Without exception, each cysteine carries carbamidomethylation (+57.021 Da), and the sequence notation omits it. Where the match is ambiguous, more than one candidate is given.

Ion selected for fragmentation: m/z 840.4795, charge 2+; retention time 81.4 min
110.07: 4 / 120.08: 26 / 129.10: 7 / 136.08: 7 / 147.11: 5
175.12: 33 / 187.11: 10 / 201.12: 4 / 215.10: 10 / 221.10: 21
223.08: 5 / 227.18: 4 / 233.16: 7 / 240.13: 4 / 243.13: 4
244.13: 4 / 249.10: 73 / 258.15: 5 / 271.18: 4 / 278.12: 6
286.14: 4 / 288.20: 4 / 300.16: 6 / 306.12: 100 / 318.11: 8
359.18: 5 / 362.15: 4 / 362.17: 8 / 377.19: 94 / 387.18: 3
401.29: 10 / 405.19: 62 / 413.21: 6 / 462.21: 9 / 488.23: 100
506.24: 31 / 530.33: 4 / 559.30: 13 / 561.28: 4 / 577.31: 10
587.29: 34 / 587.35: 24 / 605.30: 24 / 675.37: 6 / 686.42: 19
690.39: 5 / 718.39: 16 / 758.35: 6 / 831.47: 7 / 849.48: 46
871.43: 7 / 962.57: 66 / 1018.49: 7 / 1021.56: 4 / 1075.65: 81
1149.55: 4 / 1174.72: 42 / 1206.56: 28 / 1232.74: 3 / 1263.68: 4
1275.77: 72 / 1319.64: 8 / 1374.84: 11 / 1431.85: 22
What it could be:
  (-17.03)-QHGVTVILYVGELLR - confident, 99%
Elemental formula: C78H126N20O21
Mass error: +2.3 ppm
Intensity explained: 84%
Protein's organism: Homo sapiens
Precursor neutral mass: 1678.944 Da
Annotated peaks:
488.23 b5-H2O
306.12 b3
377.19 a4
1075.65 y9
249.10 b2
1275.77 y11
962.57 y8
405.19 b4
849.48 y7
1174.72 y10
587.29 b6-H2O
175.12 y1
506.24 b5
587.35 y5
605.30 b6
1431.85 y13
221.10 a2
686.42 y6
718.39 b7
1374.84 y12
577.31 a6
401.29 y3
136.08 imm. Y
831.47 b8
278.12 a3
300.16 internal-GEL
258.15 internal-GVT
690.39 a7
271.18 y2-NH3
227.18 internal-IL
286.14 internal-VGE
110.07 imm. H
243.13 internal-EL
530.33 y4
288.20 y2
240.13 internal-GVT-H2O
201.12 internal-VT
387.18 b4-H2O

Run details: Sampled organism(s): Homo sapiens. The sample: clinical group: histologically normal; time: adult; material: liver; extract: SDS-PAGE gel protein fractionation; method: gel fractionation, LTQ Orbitrap Elite; fraction: 09. Digested with trypsin. Precursor fragmentation: HCD.